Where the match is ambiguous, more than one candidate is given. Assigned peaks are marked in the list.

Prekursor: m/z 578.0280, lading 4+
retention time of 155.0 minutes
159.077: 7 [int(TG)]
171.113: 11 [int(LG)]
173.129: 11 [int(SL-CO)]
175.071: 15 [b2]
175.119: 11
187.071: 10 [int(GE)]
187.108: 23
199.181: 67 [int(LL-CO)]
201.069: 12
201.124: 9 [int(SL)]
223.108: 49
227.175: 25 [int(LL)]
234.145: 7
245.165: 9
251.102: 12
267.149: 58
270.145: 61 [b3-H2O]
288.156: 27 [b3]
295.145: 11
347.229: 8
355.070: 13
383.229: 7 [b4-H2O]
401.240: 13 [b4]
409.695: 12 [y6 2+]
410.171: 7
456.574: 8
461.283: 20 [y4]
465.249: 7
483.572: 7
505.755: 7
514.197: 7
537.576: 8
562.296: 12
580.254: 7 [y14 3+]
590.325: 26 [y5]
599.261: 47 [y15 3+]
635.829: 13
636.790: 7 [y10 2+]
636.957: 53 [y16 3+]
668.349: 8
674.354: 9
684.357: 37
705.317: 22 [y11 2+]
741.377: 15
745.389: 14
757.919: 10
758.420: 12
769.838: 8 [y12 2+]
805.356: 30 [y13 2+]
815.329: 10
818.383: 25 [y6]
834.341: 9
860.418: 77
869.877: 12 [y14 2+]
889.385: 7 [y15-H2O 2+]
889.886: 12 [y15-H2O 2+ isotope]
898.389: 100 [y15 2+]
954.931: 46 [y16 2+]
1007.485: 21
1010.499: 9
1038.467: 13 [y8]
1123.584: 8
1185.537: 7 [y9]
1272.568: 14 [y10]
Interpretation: SSLLLGEAEHSFGYC(+125.05)ETGRK
Est. probability: 0.99
Not ruled out: none
PTMs: N-ethylmaleimide on C15 | Molecular formula: C100H153N27O34S | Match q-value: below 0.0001 | Precursor neutral mass: 2308.083 Da | Stretches of unproven order: G13-Y14, T17-K20

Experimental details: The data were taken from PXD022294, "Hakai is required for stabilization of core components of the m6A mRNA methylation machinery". The material is from Drosophila melanogaster. The sample: strain: S2R+; material: cells; genotype: control knockdown (lacZ dsRNA). The proteins underwent trypsin digestion. Precursors were fragmented using HCD; instrument: Q Exactive Plus.